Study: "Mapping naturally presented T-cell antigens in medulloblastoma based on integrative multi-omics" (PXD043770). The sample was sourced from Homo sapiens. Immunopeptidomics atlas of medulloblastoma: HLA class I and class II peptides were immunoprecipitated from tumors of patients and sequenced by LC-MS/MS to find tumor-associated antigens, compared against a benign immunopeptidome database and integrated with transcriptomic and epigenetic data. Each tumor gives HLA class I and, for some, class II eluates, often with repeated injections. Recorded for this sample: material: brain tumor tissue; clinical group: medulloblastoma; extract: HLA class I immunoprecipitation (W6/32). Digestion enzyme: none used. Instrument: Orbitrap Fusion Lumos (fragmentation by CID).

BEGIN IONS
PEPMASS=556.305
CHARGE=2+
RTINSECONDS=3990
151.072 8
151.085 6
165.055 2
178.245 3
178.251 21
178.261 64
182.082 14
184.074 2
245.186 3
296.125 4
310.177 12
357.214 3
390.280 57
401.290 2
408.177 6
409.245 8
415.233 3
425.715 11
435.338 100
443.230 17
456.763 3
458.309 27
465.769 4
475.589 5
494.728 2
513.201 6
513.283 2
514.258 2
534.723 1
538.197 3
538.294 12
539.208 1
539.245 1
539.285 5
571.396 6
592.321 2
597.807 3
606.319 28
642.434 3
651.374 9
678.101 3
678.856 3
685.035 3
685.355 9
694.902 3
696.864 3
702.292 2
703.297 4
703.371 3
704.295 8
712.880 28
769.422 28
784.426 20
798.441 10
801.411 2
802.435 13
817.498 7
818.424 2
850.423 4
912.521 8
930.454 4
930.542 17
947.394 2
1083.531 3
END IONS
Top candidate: EAIFLEVKY
Chance of being right: 0.99
Modifications: none; Theoretical neutral mass: 1110.5961 Da; Share of listed intensity explained: 25%; Species: Homo sapiens; Measured neutral mass: 1110.595 Da
Matched peaks: 182.082: y1 | 310.177: y2 | 409.245: y3 | 538.294: y4 | 651.374: y5 | 798.441: y6 | 703.371: b6 | 802.435: b7 | 930.542: b8 | 465.769: b8 2+ | 443.230: b4-H2O | 685.355: b6-H2O | 784.426: b7-H2O | 912.521: b8-H2O | 456.763: b8-H2O 2+ | 357.214: EVK internal